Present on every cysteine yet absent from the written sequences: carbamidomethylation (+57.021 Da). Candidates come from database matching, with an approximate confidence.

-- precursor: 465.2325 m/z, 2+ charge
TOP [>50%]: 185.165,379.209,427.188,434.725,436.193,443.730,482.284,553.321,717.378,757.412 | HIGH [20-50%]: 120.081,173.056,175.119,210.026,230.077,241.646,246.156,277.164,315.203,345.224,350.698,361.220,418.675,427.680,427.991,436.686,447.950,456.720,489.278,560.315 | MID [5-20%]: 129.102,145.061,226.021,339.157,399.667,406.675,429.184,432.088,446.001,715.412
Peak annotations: 175.119 -> y1, 246.156 -> y2, 345.224 -> y3, 482.284 -> y4, 241.646 -> y4^2, 553.321 -> y5, 277.164 -> y5^2, 350.698 -> y6^2, 757.412 -> y7, 379.209 -> y7^2, 173.056 -> b1, 230.077 -> b2, 145.061 -> a1, 456.720 -> prec-NH3^2, 120.081 -> imm F
Call: [Carbamyl]-EGFAHVAR
Reliability: very likely
Chemical formula: C40H60N14O12; Error: -1.1 ppm; Source protein: Rubrerythrin (cbdbA358, A0A916KLW9); Residues: 25-32; Species: Dehalococcoides mccartyi; Measured neutral mass: 928.450 Da

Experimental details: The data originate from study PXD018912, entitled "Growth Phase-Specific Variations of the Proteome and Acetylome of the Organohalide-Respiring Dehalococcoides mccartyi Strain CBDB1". Sampled organism(s): Dehalococcoides mccartyi CBDB1. Experimental condition: strain: CBDB1; material: cells; medium: carbonate-buffered synthetic medium with acetate, hydrogen and 1,2,3-trichlorobenzene. Peptides were generated by digestion with trypsin.